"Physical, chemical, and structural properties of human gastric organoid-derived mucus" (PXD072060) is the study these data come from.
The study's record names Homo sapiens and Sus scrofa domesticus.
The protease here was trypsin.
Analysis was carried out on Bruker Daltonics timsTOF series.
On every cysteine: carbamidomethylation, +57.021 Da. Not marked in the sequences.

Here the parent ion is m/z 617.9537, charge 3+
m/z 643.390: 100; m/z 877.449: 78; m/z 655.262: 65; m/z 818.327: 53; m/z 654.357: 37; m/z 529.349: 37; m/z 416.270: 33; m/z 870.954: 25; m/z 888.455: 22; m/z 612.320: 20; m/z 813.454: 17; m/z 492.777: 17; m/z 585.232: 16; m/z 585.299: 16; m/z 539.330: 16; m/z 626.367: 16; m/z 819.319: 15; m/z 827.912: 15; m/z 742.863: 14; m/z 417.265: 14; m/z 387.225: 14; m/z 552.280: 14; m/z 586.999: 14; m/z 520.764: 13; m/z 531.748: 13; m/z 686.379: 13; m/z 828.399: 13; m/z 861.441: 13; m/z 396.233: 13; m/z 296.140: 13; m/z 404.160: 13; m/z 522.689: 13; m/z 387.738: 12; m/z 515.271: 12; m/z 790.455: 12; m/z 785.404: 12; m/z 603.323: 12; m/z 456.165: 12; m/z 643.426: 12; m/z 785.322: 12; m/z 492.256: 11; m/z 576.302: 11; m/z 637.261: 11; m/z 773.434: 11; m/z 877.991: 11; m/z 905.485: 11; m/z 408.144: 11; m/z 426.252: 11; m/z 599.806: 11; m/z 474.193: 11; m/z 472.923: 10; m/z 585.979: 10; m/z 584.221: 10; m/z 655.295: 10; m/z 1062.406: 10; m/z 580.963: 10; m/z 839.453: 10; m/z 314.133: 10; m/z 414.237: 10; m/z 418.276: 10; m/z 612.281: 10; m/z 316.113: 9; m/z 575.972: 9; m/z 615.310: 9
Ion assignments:
mz,ion
296.140,b3
387.225,y6-NH3(2+)
408.144,int(YED)
456.165,b4
474.193,b9(2+)
522.689,b10-H2O(2+)
529.349,y4
584.221,b6
612.281,prec-NH3(3+)
626.367,y5-NH3
637.261,b7-H2O
643.390,y5
655.262,b7
773.434,y6-NH3
790.455,y6
818.327,b8
888.455,y7-NH3
905.485,y7
1062.406,b10
Best hit: SAHCGAAYEDFNIQLR (99%)
Calculated mass: 1850.8370 Da | Matched intensity: 39% | Measured neutral mass: 1850.839 Da | Specificity: one end was not made by the enzyme